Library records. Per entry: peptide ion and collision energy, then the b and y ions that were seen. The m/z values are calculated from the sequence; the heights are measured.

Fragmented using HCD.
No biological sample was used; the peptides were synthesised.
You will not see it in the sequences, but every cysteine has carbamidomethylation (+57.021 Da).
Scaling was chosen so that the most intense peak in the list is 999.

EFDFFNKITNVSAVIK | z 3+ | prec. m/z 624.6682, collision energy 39
147.113 = 909 y1,
260.197 = 999 y2,
277.118 = 110 b2,
359.265 = 350 y3,
392.145 = 110 b3,
430.302 = 290 y4,
517.334 = 939 y5,
536.840 = 130 y10++,
593.861 = 80 y11++,
616.403 = 340 y6,
667.396 = 120 y12++,
730.446 = 440 y7,
798.443 = 30 y14++,
831.493 = 979 y8,
944.578 = 480 y9,
1072.672 = 100 y10,
1186.715 = 50 y11

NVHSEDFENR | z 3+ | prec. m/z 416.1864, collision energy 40
175.119 = 519 y1,
289.162 = 999 y2,
351.178 = 150 b3,
418.204 = 829 y3,
438.210 = 40 b4,
565.273 = 320 y4,
680.300 = 60 y5,
682.279 = 90 b6,
809.342 = 40 y6,
896.374 = 80 y7

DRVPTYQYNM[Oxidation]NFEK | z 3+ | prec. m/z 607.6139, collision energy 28
147.113 = 123 y1,
234.632 = 12 b4++,
272.135 = 62 b2,
276.155 = 111 y2,
285.156 = 37 b5++,
366.687 = 86 b6++,
371.204 = 247 b3,
399.676 = 74 y6++,
423.224 = 62 y3,
430.717 = 173 b7++,
468.257 = 12 b4,
481.208 = 160 y7++,
512.248 = 62 b8++,
537.267 = 111 y4,
545.237 = 49 y8++,
569.304 = 999 b5,
626.769 = 25 y9++,
642.788 = 37 b10++,
684.302 = 173 y5,
725.819 = 12 y11++,
732.367 = 518 b6,
773.343 = 25 b12++,
798.345 = 481 y6,
860.426 = 456 b7,
961.408 = 579 y7,
1023.489 = 49 b8,
1089.467 = 111 y8,
1252.530 = 12 y9